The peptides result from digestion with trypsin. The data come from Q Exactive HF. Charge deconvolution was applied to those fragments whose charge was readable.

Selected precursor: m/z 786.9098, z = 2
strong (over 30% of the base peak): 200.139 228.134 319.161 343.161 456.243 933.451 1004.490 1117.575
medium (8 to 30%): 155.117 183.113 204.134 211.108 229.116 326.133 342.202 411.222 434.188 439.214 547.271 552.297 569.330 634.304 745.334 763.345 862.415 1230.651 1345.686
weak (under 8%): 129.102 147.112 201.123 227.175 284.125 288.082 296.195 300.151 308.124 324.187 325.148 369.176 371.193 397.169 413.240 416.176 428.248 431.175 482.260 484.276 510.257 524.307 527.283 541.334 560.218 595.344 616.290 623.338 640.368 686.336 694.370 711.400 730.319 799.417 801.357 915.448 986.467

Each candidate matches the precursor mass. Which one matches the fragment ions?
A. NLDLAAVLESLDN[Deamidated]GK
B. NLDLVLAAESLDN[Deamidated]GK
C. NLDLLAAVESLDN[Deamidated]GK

Final answer: C, NLDLLAAVESLDN[Deamidated]GK.

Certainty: very strong, 99%
Fragment assignments: 129.102 is y1-H2O | 147.112 is y1 | 183.113 is int. SL-H2O | 200.139 is a2 | 201.123 is int. SL | 204.134 is y2 | 211.108 is b2-NH3 | 227.175 is int. LL | 228.134 is b2 | 229.116 is int. LD | 288.082 is int. DN[Deamidated]G | 319.161 is y3 | 325.148 is b3-H2O | 326.133 is b3-NH3 | 342.202 is int. LDL | 343.161 is b3 | 371.193 is int. AAVE | 413.240 is int. DLLA | 416.176 is y4-H2O | 428.248 is a4 | 431.175 is int. SLDN[Deamidated] | 434.188 is y4 | 439.214 is b4-NH3 | 456.243 is b4 | 541.334 is a5 | 547.271 is y5 | 552.297 is b5-NH3 | 569.330 is b5 | 616.290 is y6-H2O | 623.338 is b6-NH3 | 634.304 is y6 | 640.368 is b6 | 694.370 is b7-NH3 | 711.400 is b7 | 745.334 is y7-H2O | 763.345 is y7 | 862.415 is y8 | 915.448 is y9-H2O | 933.451 is y9 | 1004.490 is y10 | 1117.575 is y11 | 1230.651 is y12 | 1345.686 is y13